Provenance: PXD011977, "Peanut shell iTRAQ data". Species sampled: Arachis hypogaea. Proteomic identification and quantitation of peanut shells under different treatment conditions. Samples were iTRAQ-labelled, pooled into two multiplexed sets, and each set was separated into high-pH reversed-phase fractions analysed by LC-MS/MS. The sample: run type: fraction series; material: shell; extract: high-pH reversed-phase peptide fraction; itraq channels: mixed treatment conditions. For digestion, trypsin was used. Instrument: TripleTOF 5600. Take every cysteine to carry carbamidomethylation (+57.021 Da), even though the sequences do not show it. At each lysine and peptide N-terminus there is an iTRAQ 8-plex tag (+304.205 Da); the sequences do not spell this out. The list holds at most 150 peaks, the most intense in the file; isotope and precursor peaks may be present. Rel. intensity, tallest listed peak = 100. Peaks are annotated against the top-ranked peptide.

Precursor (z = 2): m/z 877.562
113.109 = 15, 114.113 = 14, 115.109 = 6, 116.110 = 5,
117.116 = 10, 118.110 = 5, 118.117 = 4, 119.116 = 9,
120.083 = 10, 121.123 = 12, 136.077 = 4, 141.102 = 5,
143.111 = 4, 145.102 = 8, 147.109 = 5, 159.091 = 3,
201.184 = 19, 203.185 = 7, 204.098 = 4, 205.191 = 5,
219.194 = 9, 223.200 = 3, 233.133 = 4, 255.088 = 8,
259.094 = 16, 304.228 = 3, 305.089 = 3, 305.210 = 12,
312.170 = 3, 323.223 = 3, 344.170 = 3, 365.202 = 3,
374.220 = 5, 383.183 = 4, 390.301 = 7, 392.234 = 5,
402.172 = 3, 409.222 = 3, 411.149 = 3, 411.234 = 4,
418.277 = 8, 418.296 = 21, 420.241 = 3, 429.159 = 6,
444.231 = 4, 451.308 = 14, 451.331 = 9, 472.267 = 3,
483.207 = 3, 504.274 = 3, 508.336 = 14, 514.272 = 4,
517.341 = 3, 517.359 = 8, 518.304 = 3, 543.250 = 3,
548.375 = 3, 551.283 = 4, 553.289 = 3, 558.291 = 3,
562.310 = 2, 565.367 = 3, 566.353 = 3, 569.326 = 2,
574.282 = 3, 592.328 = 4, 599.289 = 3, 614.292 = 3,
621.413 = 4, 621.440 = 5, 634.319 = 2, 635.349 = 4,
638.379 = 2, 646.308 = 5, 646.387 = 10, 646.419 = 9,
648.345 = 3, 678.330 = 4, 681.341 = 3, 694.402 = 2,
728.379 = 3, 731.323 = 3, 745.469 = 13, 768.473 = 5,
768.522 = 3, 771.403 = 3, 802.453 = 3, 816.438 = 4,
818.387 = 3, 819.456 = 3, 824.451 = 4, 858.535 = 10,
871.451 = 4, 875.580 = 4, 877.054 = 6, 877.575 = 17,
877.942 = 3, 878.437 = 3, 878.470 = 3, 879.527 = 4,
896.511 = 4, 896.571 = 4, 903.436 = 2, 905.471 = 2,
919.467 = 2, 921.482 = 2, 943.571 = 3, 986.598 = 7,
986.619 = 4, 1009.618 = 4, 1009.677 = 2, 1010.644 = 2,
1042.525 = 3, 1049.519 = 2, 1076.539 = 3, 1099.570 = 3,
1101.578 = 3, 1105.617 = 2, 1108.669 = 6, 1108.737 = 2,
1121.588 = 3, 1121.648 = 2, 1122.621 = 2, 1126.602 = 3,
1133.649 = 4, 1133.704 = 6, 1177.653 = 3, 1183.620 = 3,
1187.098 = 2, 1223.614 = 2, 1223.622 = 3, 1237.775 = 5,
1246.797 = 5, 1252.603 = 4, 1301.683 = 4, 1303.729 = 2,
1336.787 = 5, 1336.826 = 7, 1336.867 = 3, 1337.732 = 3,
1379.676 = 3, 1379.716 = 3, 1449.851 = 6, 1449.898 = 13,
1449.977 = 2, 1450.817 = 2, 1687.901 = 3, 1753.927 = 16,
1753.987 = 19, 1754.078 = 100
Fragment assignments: 113.109 reporter ion, 114.113 reporter ion, 115.109 reporter ion, 116.110 reporter ion, 117.116 reporter ion, 118.110 reporter ion, 118.117 reporter ion, 119.116 reporter ion, 121.123 reporter ion, 305.210 whole tag, 390.301 a1, 418.296 b1, 451.308 y1, 508.336 y2, 517.359 b2, 621.413 y3, 646.419 b3, 745.469 b4, 879.527 y5-17, 986.619 b6, 1009.618 y6, 1133.704 b7, 1336.826 y9
Match: IVEVLQFIGK
Reliability: 0.98
Other contenders: n/a
Elemental formula: C69[13C]14H140N18[15N]2O20
Monoisotopic mass: 1753.0963 Da
Intensity explained: 24%
Species: Arachis hypogaea
Neutral mass: 1753.109 Da